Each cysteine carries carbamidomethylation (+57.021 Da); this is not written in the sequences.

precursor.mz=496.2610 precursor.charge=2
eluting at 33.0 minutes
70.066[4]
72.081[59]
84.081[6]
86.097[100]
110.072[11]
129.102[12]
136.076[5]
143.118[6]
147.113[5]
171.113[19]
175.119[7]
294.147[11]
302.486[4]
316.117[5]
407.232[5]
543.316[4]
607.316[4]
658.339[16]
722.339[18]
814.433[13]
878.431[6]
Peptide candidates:
#1 LGVDAELM(+15.99)K [99%]
PTMs: oxidation on M8; Explained intensity: 90%; Backbone bonds with an ion: 7 of 8; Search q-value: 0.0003; Neutral mass: 990.507 Da; Stretches of unproven order: A5-E6
Labelled peaks: 147.11 is y1; 294.15 is y2; 407.23 is y3; 607.32 is y5; 722.34 is y6; 878.43 is y8; 171.11 is b2; 129.10 is y1-18; 543.32 is y5-64; 658.34 is y6-64; 814.43 is y8-64; 143.12 is a2; 316.12 is internal DAE; 72.08 is imm. V; 84.08 is imm. K-17; 86.10 is imm. L/I

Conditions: The sample analysed here came from Microbacterium sp. Recorded for this sample: strain: HG3. The proteins were cleaved with trypsin. What were the spectra measured on? Q Exactive HF.